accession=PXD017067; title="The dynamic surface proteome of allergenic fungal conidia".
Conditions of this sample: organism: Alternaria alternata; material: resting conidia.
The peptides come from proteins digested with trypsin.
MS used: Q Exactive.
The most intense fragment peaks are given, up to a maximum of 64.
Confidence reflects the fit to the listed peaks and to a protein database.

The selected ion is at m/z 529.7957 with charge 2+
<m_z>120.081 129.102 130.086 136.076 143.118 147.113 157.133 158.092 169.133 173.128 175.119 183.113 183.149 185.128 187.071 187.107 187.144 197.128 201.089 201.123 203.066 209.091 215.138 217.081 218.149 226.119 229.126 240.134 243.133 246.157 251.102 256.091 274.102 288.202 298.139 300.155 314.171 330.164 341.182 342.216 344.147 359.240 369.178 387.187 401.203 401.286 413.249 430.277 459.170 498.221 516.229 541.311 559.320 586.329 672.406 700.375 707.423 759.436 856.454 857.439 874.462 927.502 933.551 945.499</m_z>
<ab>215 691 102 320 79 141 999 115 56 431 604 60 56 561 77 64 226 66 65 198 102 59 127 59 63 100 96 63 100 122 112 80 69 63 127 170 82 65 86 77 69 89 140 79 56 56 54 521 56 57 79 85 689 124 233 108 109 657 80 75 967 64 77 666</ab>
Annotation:
175.119 → y1 +R
246.157 → y2 +A
359.240 → y3 +L
430.277 → y4 +A
559.320 → y5 +E
672.406 → y6 +I
759.436 → y7 +S
874.462 → y8 +D
945.499 → y9 +A
185.128 → b2 +IA
300.155 → b3 +D
387.187 → b4 +S
158.092 → y1-17
229.126 → y2-17
342.216 → y3-17
413.249 → y4-17
541.311 → y5-18
856.454 → y8-18
857.439 → y8-17
369.178 → b4-18
157.133 → a2
173.128 → internal-SI-28
183.113 → internal-SI-18
187.071 → internal-AD
201.089 → internal-EA
201.123 → internal-SI
203.066 → internal-DS
215.138 → internal-IE-28
243.133 → internal-IE
256.091 → internal-ADS-18
274.102 → internal-ADS
314.171 → internal-IEA
330.164 → internal-SIE
401.203 → internal-SIEA
Assignment: IADSIEALAR (confidence 99%)
PTMs: none
Chemical formula: C45H79N13O16
Calculated mass: 1057.5768 Da
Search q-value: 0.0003
Observed mass: 1057.577 Da
Stretches of unproven order: none